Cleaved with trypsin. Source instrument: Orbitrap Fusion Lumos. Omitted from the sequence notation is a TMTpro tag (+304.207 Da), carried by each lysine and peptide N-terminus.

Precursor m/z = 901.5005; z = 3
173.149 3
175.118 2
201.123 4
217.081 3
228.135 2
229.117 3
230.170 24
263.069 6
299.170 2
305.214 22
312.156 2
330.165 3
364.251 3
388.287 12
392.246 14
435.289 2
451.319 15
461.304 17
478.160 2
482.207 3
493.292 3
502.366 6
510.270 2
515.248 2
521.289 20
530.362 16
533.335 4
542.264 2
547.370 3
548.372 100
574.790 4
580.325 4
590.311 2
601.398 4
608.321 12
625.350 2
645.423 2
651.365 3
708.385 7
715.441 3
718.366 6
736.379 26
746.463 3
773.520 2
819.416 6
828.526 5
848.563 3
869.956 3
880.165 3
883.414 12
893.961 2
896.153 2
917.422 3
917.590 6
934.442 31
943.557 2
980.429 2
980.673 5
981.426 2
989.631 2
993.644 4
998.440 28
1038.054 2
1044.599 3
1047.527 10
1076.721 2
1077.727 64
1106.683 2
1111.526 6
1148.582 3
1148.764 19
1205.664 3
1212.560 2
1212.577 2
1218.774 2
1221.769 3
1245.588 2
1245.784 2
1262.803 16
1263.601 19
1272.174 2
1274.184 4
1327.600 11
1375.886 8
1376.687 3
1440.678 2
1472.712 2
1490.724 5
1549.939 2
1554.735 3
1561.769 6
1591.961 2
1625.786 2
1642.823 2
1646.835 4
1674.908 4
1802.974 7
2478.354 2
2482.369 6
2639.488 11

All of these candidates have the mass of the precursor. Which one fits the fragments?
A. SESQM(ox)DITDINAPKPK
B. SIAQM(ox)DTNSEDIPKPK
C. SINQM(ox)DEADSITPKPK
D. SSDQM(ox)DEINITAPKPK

Option A: SESQM(ox)DITDINAPKPK. Matching the b and y ions to the spectrum gives 19 for A, 6 for B, 6 for C and 8 for D.

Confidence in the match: confident
Marked peaks: internal DI-CO (201.123) | internal ES (217.081) | internal IN (228.135) | internal DI (229.117) | internal M(ox)D (263.069) | internal INA (299.170) | whole tag (305.214) | internal DIT-H2O (312.156) | internal DIT (330.165) | a1+ (364.251) | b1+ (392.246) | y1+ (451.319) | internal SQM(ox)D (478.160) | a2+ (493.292) | b2+ (521.289) | y2-H2O+ (530.362) | y2+ (548.372) | a3+ (580.325) | b3-H2O+ (590.311) | internal APK (601.398) | b3+ (608.321) | a4+ (708.385) | internal NAPK (715.441) | b4-H2O+ (718.366) | b4+ (736.379) | b5-CH4SO+ (819.416) | p-CH4SO+++ (880.165) | b5+ (883.414) | b6-CH4SO+ (934.442) | b6-H2O+ (980.429) | y3+ (980.673) | b6-H2O+ M+1 (981.426) | b6+ (998.440) | b7-CH4SO+ (1047.527) | y4+ (1077.727) | b7+ (1111.526) | b8-CH4SO+ (1148.582) | y5+ (1148.764) | b8+ (1212.577) | y6-NH3+ (1245.784) | y6+ (1262.803) | b9-CH4SO+ (1263.601) | b9+ (1327.600) | y7+ (1375.886) | b10-CH4SO+ (1376.687) | b10+ (1440.678) | b11-CH4SO+ (1490.724) | b11+ (1554.735) | b12-CH4SO+ (1561.769) | y9+ (1591.961)